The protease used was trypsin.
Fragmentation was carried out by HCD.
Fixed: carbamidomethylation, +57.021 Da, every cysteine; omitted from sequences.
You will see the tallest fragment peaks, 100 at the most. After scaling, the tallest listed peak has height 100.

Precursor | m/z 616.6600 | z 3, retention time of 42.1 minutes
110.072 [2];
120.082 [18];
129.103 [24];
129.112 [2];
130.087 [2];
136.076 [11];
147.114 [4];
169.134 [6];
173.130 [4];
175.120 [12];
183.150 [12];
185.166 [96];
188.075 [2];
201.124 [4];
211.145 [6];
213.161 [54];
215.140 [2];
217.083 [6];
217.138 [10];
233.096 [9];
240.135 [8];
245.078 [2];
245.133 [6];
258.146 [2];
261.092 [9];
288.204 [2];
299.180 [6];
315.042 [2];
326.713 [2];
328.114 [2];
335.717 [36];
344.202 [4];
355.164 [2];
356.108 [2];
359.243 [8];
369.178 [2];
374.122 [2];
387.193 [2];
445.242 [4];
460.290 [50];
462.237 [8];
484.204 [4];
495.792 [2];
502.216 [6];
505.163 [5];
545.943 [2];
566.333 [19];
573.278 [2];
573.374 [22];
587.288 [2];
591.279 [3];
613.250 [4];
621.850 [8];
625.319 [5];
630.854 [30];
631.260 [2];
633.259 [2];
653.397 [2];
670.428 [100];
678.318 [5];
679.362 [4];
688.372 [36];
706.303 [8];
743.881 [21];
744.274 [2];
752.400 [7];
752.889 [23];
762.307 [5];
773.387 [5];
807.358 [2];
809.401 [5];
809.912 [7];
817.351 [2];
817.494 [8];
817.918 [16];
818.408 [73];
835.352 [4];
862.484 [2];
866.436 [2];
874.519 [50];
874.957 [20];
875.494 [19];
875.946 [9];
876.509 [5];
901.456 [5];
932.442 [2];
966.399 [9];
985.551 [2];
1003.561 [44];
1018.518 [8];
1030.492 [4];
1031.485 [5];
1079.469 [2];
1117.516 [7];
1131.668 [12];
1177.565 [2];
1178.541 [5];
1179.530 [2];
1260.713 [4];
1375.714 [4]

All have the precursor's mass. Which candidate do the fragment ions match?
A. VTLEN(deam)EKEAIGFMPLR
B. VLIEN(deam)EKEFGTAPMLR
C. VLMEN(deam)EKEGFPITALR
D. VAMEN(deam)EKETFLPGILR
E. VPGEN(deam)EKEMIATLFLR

VLMEN(deam)EKEGFPITALR (C). Matched b and y ions: 4 for A, 6 for B, 21 for C, 3 for D and 3 for E.

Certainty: 99%
Interpreted peaks: 120.082 imm. F, 175.120 y(1), 183.150 internal-PI-CO, 185.166 a(2), 211.145 internal-PI, 213.161 b(2), 215.140 internal-IT, 217.083 internal-EN(deam)-CO, 217.138 internal-LM-CO, 233.096 internal-ME-CO, 240.135 internal-EK-H2O, 245.078 internal-EN(deam), 245.133 internal-LM, 258.146 internal-EK, 261.092 internal-ME, 288.204 y(2), 326.713 y(6)-H2O++, 335.717 y(6)++, 344.202 b(3), 356.108 internal-EN(deam)E-H2O, 359.243 y(3), 374.122 internal-EN(deam)E, 460.290 y(4), 462.237 internal-KEGF, 502.216 internal-EN(deam)EK, 505.163 internal-MEN(deam)E, 545.943 y(14)+++, 566.333 y(10)++, 573.374 y(5), 621.850 y(11)-H2O++, 630.854 y(11)++, 653.397 y(6)-NH3, 670.428 y(6), 679.362 y(12)-H2O++, 688.372 y(12)++, 743.881 y(13)-H2O++, 752.889 y(13)++, 809.401 y(14)-H2O++, 817.494 y(7), 818.408 y(14)++, 866.436 y(15)-NH3++, 874.519 y(8), 874.957 y(15)++, 985.551 y(9)-H2O, 1003.561 y(9), 1031.485 b(9), 1131.668 y(10), 1178.541 b(10)